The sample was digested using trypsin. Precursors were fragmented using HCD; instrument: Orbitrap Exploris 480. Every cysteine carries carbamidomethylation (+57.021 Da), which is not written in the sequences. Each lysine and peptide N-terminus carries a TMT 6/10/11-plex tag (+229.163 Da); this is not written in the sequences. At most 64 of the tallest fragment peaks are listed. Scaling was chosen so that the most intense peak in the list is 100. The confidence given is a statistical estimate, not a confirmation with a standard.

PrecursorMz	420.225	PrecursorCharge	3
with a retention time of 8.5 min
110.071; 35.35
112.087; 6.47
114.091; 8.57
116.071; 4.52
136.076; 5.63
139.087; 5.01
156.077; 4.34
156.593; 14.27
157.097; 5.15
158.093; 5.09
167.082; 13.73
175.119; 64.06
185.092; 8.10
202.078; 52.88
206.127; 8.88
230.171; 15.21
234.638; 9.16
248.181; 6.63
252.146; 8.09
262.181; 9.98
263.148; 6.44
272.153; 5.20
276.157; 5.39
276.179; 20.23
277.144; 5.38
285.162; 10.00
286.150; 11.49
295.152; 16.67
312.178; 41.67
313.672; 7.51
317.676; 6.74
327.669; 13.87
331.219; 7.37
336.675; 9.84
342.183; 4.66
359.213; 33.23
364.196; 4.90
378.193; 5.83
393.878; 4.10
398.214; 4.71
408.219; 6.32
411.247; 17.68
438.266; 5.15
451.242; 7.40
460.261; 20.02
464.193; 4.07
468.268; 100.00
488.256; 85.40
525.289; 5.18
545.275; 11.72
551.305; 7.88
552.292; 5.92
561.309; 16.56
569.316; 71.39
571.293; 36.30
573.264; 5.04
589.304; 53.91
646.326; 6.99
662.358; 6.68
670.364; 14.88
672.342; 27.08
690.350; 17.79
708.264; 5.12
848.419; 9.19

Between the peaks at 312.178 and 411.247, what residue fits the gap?
For a gap of 99.069, the match is valine (V), with residue mass 99.068.

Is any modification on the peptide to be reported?
The answer is no.

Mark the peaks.
y1 (175.12), y2 (312.18), y2^2 (156.59), y3 (411.25), y3^2 (206.13), y4 (468.27), y4^2 (234.64), y5 (569.32), y5^2 (285.16), y6 (670.36), b1 (359.21), b2 (488.26), b3 (589.30), b4 (690.35), b6 (848.42), y1-NH3 (158.09), y2-NH3 (295.15), y4-NH3 (451.24), y5-H2O (551.31), y5-NH3 (552.29), y5-H2O^2 (276.16), b3-H2O (571.29), b4-H2O (672.34), a1 (331.22), a2 (460.26), a3 (561.31), a4 (662.36), internal GV (157.10), imm(H) (110.07), imm(R-NH3) (112.09), tag ion (230.17)

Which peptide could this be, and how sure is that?
EETTTGVHR
Probability: 99%